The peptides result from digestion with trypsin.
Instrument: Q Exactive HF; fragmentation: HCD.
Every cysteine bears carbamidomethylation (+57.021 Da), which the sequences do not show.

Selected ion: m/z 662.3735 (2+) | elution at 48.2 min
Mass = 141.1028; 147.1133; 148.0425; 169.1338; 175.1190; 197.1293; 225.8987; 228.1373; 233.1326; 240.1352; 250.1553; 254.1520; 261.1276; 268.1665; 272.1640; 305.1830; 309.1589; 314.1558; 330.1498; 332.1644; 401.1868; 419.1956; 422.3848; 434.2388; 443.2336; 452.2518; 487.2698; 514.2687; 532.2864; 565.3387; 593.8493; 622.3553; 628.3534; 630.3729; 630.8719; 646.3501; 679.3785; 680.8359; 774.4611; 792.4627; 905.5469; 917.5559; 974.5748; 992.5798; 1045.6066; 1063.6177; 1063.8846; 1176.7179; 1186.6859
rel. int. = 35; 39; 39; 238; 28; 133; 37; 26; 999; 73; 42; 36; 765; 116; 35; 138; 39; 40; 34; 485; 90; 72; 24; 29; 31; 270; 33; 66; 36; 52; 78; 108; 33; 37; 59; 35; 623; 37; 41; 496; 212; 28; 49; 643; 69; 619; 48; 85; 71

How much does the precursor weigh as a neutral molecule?
1322.732 Da = 2 × (m/z − 1.00728).

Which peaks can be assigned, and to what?
- y(1) +K, 147.11
- y(3) +GT, 305.18
- y(4) +F, 452.25
- y(5) +I, 565.34
- y(6) +G, 622.36
- y(7) +G, 679.38
- y(8) +I, 792.46
- y(9) +L, 905.55
- y(10) +S, 992.58
- y(11) +A, 1063.62
- b(2) +M(ox)L, 261.13
- b(3) +A, 332.16
- b(4) +S, 419.20
- b(5) +L, 532.29
- y(4)-H2O, 434.24
- y(10)-H2O, 974.57
- y(11)-H2O, 1045.61
- b(2)-CH4SO, 197.13
- b(3)-CH4SO, 268.17
- b(3)-H2O, 314.16
- b(4)-H2O, 401.19
- b(5)-H2O, 514.27
- a(2), 233.13
- parent-CH4SO^2, 630.37

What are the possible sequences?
{"M(ox)LASLIGGIFGTK": "confident"}

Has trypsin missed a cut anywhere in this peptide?
None present.